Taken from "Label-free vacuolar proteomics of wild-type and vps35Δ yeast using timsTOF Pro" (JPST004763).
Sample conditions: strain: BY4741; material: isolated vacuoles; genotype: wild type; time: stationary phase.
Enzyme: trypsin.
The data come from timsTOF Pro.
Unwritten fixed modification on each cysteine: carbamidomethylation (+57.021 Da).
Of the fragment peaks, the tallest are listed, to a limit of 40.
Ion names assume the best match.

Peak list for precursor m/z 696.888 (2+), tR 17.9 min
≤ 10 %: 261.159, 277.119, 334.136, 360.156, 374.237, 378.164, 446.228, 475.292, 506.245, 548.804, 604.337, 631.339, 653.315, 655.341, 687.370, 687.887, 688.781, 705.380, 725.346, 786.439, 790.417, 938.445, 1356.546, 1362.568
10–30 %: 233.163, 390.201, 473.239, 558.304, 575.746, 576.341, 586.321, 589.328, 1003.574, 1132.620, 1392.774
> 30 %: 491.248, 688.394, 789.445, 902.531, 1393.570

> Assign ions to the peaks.
ion	m/z
y6	589.328
y7 +V	688.394
y8 +T	789.445
y9 +I	902.531
y10 +T	1003.574
y11 +E	1132.620
b2 +LF	261.159
b3 +E	390.201
b4 +T	491.248
b5 +I	604.337
b6 +T	705.380
y11-NH3(2+)	558.304
y12-H2O(2+)	631.339
b4-H2O	473.239
b5-H2O	586.321
b6-H2O	687.370
b7-H2O	786.439
a2	233.163
a5	576.341
prec-H2O(2+)	687.887
prec	1392.774
int. FE	277.119
int. FET-H2O	360.156
int. FET	378.164

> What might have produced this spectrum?
LFETITVNSGAIK
P(correct): 0.99

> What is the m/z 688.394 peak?
The annotation at m/z 688.394 is y7, which stands for the last 7 residues (VNSGAIK), charge 1+.